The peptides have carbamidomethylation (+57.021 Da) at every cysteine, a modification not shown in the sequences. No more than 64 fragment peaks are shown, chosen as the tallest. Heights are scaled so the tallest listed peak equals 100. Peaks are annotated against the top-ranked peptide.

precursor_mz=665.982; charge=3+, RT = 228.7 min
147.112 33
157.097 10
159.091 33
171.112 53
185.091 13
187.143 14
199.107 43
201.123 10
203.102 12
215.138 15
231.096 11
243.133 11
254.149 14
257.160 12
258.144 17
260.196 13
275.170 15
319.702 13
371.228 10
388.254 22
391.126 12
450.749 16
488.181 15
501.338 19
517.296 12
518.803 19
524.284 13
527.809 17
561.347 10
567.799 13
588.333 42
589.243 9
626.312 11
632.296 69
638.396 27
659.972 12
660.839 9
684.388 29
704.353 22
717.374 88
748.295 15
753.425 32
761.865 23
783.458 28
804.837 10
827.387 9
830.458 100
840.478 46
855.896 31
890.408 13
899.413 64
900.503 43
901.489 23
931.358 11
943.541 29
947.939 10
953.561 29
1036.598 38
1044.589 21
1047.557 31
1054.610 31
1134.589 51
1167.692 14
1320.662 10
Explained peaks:
- y1, 147.112
- int. PS-CO, 157.097
- immonium W, 159.091
- a2, 171.112
- int. PS, 185.091
- b2, 199.107
- y2-H2O, 257.160
- a3, 258.144
- y2, 275.170
- y5²⁺, 319.702
- y3-NH3, 371.228
- y3, 388.254
- int. SGMD, 391.126
- y7²⁺, 450.749
- int. PSGMD, 488.181
- y4, 501.338
- y8²⁺, 524.284
- y9²⁺, 567.799
- y16³⁺, 632.296
- y5, 638.396
- parent-H2O³⁺, 659.972
- y10²⁺, 660.839
- y11²⁺, 704.353
- b13²⁺, 748.295
- y6, 753.425
- y12²⁺, 761.865
- b14²⁺, 804.837
- y13²⁺, 827.387
- y14²⁺, 855.896
- y15-H2O²⁺, 890.408
- y15²⁺, 899.413
- b9-H2O, 931.358
- y16²⁺, 947.939
- y8, 1047.557
- y9, 1134.589
- y10, 1320.662
Candidates:
1) TPSGMDSWSFFDHLLQK: 99%
Formula: C91H130N22O27S | Calculated monoisotopic mass: 1994.9196 Da | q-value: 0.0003

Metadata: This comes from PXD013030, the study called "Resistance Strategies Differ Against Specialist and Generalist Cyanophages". Proteins were cut into peptides with trypsin. Measured on Q Exactive (HCD).